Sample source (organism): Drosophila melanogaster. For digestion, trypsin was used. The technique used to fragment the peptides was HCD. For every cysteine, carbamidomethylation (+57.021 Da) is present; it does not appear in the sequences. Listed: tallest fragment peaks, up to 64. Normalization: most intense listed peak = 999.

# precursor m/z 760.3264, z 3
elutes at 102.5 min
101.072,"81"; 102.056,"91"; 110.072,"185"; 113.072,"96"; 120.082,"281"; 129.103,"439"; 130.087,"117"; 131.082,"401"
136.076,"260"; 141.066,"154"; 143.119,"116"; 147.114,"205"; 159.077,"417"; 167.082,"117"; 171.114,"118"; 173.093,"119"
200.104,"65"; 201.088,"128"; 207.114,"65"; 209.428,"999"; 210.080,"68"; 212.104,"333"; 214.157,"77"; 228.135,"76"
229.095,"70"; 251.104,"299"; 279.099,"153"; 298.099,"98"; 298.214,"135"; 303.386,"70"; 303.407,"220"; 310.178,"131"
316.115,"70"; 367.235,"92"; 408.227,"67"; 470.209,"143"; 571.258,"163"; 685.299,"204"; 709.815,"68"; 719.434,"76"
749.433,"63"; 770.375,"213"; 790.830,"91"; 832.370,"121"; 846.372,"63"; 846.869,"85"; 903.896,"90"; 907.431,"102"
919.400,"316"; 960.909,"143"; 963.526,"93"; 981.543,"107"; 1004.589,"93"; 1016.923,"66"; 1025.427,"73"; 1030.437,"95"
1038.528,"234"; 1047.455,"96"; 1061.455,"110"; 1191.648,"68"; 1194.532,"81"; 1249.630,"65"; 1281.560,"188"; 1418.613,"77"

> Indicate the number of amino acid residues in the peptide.
The peptide has 19 residues.

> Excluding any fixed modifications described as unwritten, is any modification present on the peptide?
No, nothing to report.

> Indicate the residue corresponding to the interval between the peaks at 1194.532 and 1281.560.
The spacing of 87.028 matches serine (S), whose residue mass is 87.032.

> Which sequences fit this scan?
ASAEDNLCHSFQSFNTCYK 0.99

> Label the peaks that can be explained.
101.072	imm(Q)
102.056	imm(E)
110.072	imm(H)
120.082	imm(F)
129.103	y1-H2O
130.087	y1-NH3
131.082	a2
136.076	imm(Y)
141.066	b2-H2O
147.114	y1
159.077	b2
173.093	int. AE-CO
201.088	int. AE
212.104	b3-H2O
228.135	int. NL
298.099	int. CH
310.178	y2
316.115	int. AED
470.209	y3
571.258	y4
685.299	y5
709.815	y11(2+)
832.370	y6
846.372	y13(2+)
846.869	y13(2+) M+1
919.400	y7
960.909	y15(2+)
1016.923	y16-NH3(2+)
1025.427	y16(2+)
1030.437	y8-NH3
1047.455	y8
1194.532	y9
1281.560	y10
1418.613	y11

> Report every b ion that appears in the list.
b2.

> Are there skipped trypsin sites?
No site was missed.

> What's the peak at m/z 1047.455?
The signal at m/z 1047.455 is annotated y8: the last 8 residues (QSFNTCYK), charge 1+.